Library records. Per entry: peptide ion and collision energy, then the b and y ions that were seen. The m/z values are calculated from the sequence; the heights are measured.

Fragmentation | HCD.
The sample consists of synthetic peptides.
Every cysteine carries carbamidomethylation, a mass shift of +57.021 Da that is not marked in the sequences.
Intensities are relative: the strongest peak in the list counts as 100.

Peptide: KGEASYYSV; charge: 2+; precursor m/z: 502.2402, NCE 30
<pre>
mz 118.086 intens 48 = y(1)
mz 205.118 intens 100 = y(2)
mz 315.166 intens 4 = b(3)
mz 368.182 intens 5 = y(3)
mz 386.203 intens 7 = b(4)
mz 443.701 intens 8 = b(8)++
mz 473.235 intens 12 = b(5)
mz 618.277 intens 13 = y(5)
mz 636.299 intens 70 = b(6)
mz 799.362 intens 68 = b(7)
mz 886.394 intens 33 = b(8)
</pre>

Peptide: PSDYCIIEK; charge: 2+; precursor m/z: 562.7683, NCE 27
<pre>
mz 147.113 intens 14 = y(1)
mz 185.092 intens 22 = b(2)
mz 276.155 intens 16 = y(2)
mz 300.119 intens 16 = b(3)
mz 389.239 intens 13 = y(3)
mz 463.182 intens 5 = b(4)
mz 502.324 intens 6 = y(4)
mz 623.213 intens 11 = b(5)
mz 662.354 intens 13 = y(5)
mz 736.297 intens 18 = b(6)
mz 825.417 intens 20 = y(6)
mz 849.381 intens 9 = b(7)
mz 940.444 intens 49 = y(7)
mz 978.424 intens 5 = b(8)
mz 1027.476 intens 100 = y(8)
</pre>

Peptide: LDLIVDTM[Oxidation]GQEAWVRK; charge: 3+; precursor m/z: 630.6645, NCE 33
<pre>
mz 147.113 intens 21 = y(1)
mz 229.118 intens 100 = b(2)
mz 303.214 intens 27 = y(2)
mz 342.202 intens 88 = b(3)
mz 402.282 intens 19 = y(3)
mz 455.286 intens 8 = b(4)
mz 487.264 intens 4 = y(8)++
mz 560.782 intens 8 = y(9)++
mz 588.362 intens 21 = y(4)
mz 611.306 intens 33 = y(10)++
mz 659.399 intens 25 = y(5)
mz 668.819 intens 33 = y(11)++
mz 718.354 intens 60 = y(12)++
mz 774.896 intens 19 = y(13)++
mz 788.441 intens 23 = y(6)
mz 831.438 intens 8 = y(14)++
mz 888.951 intens 4 = y(15)++
mz 916.500 intens 8 = y(7)
mz 973.521 intens 35 = y(8)
mz 1120.557 intens 4 = y(9)
mz 1221.604 intens 4 = y(10)
mz 1336.631 intens 10 = y(11)
mz 1435.700 intens 4 = y(12)
</pre>

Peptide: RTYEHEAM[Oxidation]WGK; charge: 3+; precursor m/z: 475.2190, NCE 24
<pre>
mz 147.113 intens 15 = y(1)
mz 204.134 intens 15 = y(2)
mz 344.164 intens 100 = b(5)++
mz 390.214 intens 13 = y(3)
mz 408.685 intens 82 = b(6)++
mz 421.219 intens 8 = b(3)
mz 437.697 intens 28 = y(7)++
mz 444.204 intens 33 = b(7)++
mz 517.722 intens 38 = b(8)++
mz 537.249 intens 9 = y(4)
mz 550.262 intens 76 = b(4)
mz 608.286 intens 61 = y(5)
mz 610.761 intens 10 = b(9)++
mz 634.274 intens 4 = y(10)++
mz 639.272 intens 44 = b(10)++
mz 687.321 intens 18 = b(5)
mz 737.329 intens 61 = y(6)
mz 874.388 intens 4 = y(7)
mz 887.401 intens 4 = b(7)
</pre>

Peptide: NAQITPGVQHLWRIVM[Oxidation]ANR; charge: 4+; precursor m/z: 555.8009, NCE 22
<pre>
mz 175.119 intens 5 = y(1)
mz 186.087 intens 29 = b(2)
mz 314.146 intens 36 = b(3)
mz 427.230 intens 12 = b(4)
mz 513.617 intens 5 = y(12)+++
mz 531.287 intens 12 = y(8)++
mz 564.975 intens 100 = y(14)+++
mz 598.658 intens 86 = y(15)+++
mz 636.353 intens 64 = y(16)+++
mz 656.359 intens 7 = y(10)++
mz 673.354 intens 95 = b(12)++
mz 679.039 intens 45 = y(17)+++
mz 702.718 intens 12 = y(18)+++
mz 719.387 intens 12 = y(6)
mz 720.388 intens 24 = y(11)++
mz 846.959 intens 38 = y(14)++
mz 897.483 intens 12 = y(15)++
</pre>

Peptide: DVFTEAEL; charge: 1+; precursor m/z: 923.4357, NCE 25
<pre>
mz 215.103 intens 27 = b(2)
mz 332.182 intens 16 = y(3)
mz 362.171 intens 49 = b(3)
mz 461.224 intens 12 = y(4)
mz 463.219 intens 56 = b(4)
mz 562.272 intens 27 = y(5)
mz 592.261 intens 61 = b(5)
mz 663.298 intens 100 = b(6)
mz 709.340 intens 18 = y(6)
mz 792.341 intens 56 = b(7)
</pre>

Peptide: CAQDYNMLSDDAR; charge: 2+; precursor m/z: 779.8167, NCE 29
<pre>
mz 175.119 intens 16 = y(1)
mz 232.075 intens 69 = b(2)
mz 246.156 intens 69 = y(2)
mz 360.134 intens 51 = b(3)
mz 361.183 intens 25 = y(3)
mz 475.161 intens 34 = b(4)
mz 476.210 intens 16 = y(4)
mz 563.242 intens 86 = y(5)
mz 638.224 intens 11 = b(5)
mz 664.283 intens 4 = y(11)++
mz 676.326 intens 67 = y(6)
mz 752.267 intens 5 = b(6)
mz 807.367 intens 54 = y(7)
mz 883.307 intens 9 = b(7)
mz 921.409 intens 100 = y(8)
mz 1084.473 intens 74 = y(9)
mz 1199.500 intens 95 = y(10)
mz 1327.558 intens 56 = y(11)
mz 1398.595 intens 4 = y(12)
</pre>